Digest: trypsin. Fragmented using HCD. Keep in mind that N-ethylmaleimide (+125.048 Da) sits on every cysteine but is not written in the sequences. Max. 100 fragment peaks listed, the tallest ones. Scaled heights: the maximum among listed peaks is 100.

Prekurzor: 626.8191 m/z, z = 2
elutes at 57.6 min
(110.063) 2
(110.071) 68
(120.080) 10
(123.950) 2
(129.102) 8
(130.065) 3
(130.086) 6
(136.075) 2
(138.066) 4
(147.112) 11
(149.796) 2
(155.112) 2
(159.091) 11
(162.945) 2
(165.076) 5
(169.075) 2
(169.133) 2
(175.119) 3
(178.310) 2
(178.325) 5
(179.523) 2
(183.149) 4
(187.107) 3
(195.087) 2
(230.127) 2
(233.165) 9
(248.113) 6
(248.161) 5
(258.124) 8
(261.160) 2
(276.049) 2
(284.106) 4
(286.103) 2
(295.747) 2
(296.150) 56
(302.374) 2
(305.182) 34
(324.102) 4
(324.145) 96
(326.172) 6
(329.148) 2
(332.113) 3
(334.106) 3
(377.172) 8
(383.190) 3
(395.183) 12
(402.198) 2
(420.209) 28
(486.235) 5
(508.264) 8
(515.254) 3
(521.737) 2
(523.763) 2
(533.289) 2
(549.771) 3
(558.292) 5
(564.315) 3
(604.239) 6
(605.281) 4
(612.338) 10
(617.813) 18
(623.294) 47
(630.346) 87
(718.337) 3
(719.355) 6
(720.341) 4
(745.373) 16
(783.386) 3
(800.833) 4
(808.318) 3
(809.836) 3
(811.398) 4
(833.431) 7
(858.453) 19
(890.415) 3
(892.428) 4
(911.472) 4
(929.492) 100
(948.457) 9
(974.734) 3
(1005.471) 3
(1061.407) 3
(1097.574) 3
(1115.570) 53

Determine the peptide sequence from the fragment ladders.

Charge 2+ and m/z 626.8191 put the neutral mass of the precursor at 1251.624 Da.

y ions read from the C-terminal end; the starting point is water plus a proton (19.018):
y1 147.112: +128.094 = K
y2 248.161: +101.049 = T
y3 305.182: +57.021 = G
y4 420.209: +115.027 = D
y5 533.289: +113.080 = L/I
y6 630.346: +97.057 = P
y7 745.373: +115.027 = D
y8 858.453: +113.080 = L/I
y9 929.492: +71.039 = A
y10 1115.570: +186.078 = W
Last y ion to MH+: 137.06 = H

b-ion series, N-terminus onward, starting at 1.007 (a proton):
b2 324.145: +323.138 = a gap consistent with H + W
b3 395.183: +71.038 = A
b4 508.264: +113.081 = L/I
b5 623.294: +115.030 = D
b6 720.341: +97.047 = P
b7 833.431: +113.090 = L/I
b8 948.457: +115.026 = D
b9 1005.471: +57.014 = G
Subtracting water and the last b ion from MH+: 229.15 = a gap consistent with K + T

Record: peptide HWALDPIDGTK, matched; mass 1251.625 Da, calculated. The mass differences alone cannot distinguish L from I.

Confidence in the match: 0.99
Marked peaks:
  110.071 H immonium
  129.102 y1-H2O+
  130.086 y1-NH3+
  147.112 y1+
  159.091 W immonium
  230.127 internal WA-CO
  248.161 y2+
  258.124 internal WA
  296.150 a2+
  305.182 y3+
  324.145 b2+
  326.172 internal LDP
  377.172 b3-H2O+
  383.190 internal PIDG
  395.183 b3+
  402.198 y4-H2O+
  420.209 y4+
  486.235 internal WALD
  508.264 b4+
  533.289 y5+
  549.771 y10-NH3++
  558.292 y10++
  605.281 b5-H2O+
  612.338 y6-H2O+
  617.813 parent-H2O++
  623.294 b5+
  630.346 y6+
  720.341 b6+
  745.373 y7+
  833.431 b7+
  858.453 y8+
  929.492 y9+
  948.457 b8+
  1005.471 b9+
  1097.574 y10-H2O+
  1115.570 y10+